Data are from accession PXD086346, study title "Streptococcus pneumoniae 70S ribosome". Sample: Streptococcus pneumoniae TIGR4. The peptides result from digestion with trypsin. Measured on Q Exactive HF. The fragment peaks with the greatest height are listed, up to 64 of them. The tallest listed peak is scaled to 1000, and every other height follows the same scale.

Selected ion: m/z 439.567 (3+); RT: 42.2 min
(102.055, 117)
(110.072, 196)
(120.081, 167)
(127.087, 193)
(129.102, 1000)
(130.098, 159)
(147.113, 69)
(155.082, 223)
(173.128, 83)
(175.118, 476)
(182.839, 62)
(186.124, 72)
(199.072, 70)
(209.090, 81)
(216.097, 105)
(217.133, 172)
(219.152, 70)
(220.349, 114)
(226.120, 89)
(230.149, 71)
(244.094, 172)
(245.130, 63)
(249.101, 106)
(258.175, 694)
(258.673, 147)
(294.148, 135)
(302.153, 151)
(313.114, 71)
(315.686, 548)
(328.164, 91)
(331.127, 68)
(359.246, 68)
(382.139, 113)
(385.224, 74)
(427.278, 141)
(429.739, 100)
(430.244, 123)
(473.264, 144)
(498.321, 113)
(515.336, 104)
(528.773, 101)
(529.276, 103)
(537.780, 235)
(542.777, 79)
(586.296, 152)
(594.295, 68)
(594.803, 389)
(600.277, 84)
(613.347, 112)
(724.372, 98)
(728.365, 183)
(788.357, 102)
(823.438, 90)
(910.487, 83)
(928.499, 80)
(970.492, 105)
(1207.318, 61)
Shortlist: {"KNESLDDALRR": 0.99}
Mods: none
Calculated mass: 1315.6844 Da
Protein match: Small ribosomal subunit protein bS21 (rpsU, P66524)
Position in protein: 8-18
Residues whose order the peaks leave open: L5-D6, A8-R10
Ion assignments:
m/z 102.055: E immonium
m/z 175.118: y1
m/z 216.097: NE-CO internal
m/z 226.120: b2-NH3
m/z 244.094: NE internal
m/z 258.175: y4++
m/z 313.114: NES-H2O internal
m/z 315.686: y5++
m/z 331.127: NES internal
m/z 427.278: y3-NH3
m/z 429.739: y7++
m/z 473.264: y8++
m/z 498.321: y4-NH3
m/z 515.336: y4
m/z 528.773: y9-H2O++
m/z 529.276: y9-NH3++
m/z 537.780: y9++
m/z 586.296: y10-NH3++
m/z 594.803: y10++
m/z 613.347: y5-NH3
m/z 728.365: y6-NH3
m/z 928.499: y8-NH3